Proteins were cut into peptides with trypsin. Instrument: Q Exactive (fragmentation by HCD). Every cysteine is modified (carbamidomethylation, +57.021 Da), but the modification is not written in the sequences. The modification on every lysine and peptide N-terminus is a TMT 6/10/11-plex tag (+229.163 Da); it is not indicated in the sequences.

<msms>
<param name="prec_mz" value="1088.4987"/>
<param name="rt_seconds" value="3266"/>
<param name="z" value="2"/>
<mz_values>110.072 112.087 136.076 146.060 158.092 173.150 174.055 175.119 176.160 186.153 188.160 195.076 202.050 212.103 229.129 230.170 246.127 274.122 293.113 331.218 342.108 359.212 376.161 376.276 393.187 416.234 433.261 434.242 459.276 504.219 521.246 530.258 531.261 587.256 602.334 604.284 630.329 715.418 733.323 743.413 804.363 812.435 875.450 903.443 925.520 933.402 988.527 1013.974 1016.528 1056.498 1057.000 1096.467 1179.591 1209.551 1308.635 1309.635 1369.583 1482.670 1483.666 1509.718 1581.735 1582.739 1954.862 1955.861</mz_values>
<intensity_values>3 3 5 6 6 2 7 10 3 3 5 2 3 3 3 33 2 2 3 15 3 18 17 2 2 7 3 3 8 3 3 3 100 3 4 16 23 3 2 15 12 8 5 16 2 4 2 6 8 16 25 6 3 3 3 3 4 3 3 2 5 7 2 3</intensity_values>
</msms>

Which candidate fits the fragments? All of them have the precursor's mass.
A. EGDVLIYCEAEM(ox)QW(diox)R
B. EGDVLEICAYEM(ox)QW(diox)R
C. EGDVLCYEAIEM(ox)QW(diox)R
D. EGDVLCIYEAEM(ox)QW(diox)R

Option: D; peptide: EGDVLCIYEAEM(ox)QW(diox)R.

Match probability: 0.90
Ion assignments:
- y(1), 175.119
- y(2), 393.187
- y(3), 521.246
- b(1), 359.212
- b(2), 416.234
- b(3), 531.261
- b(4), 630.329
- b(5), 743.413
- b(6), 903.443
- b(7), 1016.528
- b(8), 1179.591
- b(9), 1308.635
- y(1)-NH3, 158.092
- y(2)-NH3, 376.161
- y(3)-NH3, 504.219
- y(4)-CH4SO, 604.284
- y(5)-CH4SO, 733.323
- y(6)-CH4SO, 804.363
- y(7)-CH4SO, 933.402
- y(8)-CH4SO, 1096.467
- y(9)-CH4SO, 1209.551
- y(10)-CH4SO, 1369.583
- y(11)-CH4SO, 1482.670
- y(12)-CH4SO, 1581.735
- a(1), 331.218
- a(4), 602.334
- a(5), 715.418
- a(6), 875.450
- a(7), 988.527
- prec-CH4SO 2+, 1056.498
- int LC-CO, 246.127
- int LC, 274.122
- int YE, 293.113
- imm R-NH3, 112.087
- imm Y, 136.076
- whole tag, 230.170
- prec-CH4SO 2+ M+1, 1057.000
- b(9) M+1, 1309.635
- y(11)-CH4SO M+1, 1483.666
- y(12)-CH4SO M+1, 1582.739